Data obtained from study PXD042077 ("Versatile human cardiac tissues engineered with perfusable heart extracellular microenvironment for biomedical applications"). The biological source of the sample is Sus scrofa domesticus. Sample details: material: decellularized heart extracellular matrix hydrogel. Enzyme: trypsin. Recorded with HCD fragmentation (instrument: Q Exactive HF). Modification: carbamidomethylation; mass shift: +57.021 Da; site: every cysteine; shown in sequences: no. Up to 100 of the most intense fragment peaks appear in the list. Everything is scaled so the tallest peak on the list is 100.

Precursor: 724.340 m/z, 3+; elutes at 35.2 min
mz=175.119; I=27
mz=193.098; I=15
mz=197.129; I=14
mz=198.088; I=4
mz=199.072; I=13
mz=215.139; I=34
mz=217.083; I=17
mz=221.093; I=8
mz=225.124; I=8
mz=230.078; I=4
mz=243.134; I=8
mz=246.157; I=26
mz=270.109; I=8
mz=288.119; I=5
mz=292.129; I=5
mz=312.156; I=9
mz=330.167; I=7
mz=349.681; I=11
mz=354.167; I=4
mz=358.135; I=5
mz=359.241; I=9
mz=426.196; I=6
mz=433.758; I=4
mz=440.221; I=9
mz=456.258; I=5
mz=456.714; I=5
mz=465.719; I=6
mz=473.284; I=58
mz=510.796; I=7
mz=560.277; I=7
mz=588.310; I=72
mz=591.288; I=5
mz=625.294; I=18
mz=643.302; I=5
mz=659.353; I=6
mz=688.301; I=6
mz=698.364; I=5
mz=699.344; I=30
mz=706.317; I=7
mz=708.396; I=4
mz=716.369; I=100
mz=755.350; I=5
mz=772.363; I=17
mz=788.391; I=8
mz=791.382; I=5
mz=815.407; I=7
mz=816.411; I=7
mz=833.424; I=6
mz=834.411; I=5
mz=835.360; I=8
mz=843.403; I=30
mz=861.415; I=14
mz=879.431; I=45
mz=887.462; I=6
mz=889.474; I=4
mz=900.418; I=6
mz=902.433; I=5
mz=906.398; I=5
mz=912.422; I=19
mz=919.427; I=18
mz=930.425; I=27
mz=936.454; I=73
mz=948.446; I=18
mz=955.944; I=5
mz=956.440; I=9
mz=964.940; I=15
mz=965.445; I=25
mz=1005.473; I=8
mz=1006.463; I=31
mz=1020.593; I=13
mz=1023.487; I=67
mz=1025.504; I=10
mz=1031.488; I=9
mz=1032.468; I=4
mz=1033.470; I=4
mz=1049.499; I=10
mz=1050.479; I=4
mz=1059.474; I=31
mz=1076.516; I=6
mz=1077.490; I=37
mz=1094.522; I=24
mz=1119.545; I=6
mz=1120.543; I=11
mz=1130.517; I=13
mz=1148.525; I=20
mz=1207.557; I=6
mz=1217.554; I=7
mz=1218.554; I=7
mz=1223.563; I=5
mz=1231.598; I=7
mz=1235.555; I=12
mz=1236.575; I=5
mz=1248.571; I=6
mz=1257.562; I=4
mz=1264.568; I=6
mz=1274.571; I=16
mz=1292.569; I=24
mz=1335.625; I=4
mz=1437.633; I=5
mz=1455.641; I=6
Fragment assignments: y1 = 175.119; int(GY-CO) = 193.098; int(SE-H2O) = 199.072; a2 = 215.139; int(SE) = 217.083; int(GY) = 221.093; b2-H2O = 225.124; int(DN) = 230.078; b2 = 243.134; y2 = 246.157; int(ASE-H2O) = 270.109; int(ASE) = 288.119; int(YQ) = 292.129; y6-H2O²⁺ = 349.681; b3-H2O = 354.167; int(QDN) = 358.135; y3 = 359.241; y7²⁺ = 440.221; y4-NH3 = 456.258; b8-H2O²⁺ = 465.719; y4 = 473.284; y5 = 588.310; b5-H2O = 625.294; b5 = 643.302; y6-H2O = 698.364; y6-NH3 = 699.344; y6 = 716.369; b6-H2O = 772.363; b7-H2O = 843.403; b7 = 861.415; y7 = 879.431; y16²⁺ = 900.418; y8-NH3 = 919.427; b8-H2O = 930.425; y8 = 936.454; b8 = 948.446; y17-H2O²⁺ = 955.944; y17-H2O²⁺ isotope = 956.440; y17²⁺ = 964.940; y17²⁺ isotope = 965.445; y9-H2O = 1005.473; y9-NH3 = 1006.463; y9 = 1023.487; b9-H2O = 1059.474; y10-H2O = 1076.516; b9 = 1077.490; y10 = 1094.522; b10-H2O = 1130.517; b10 = 1148.525; a11 = 1207.557; b11-H2O = 1217.554; b11-H2O isotope = 1218.554; y11 = 1223.563; b11 = 1235.555; b12-H2O = 1274.571; b12 = 1292.569; b13-H2O = 1437.633; b13 = 1455.641
Putative peptide: ELEDRFASEASGYQDNIAR (almost certain)
Formula: C91H139N27O35
Calculated mass: 2169.9927 Da
Backbone bonds with an ion: 15 of 18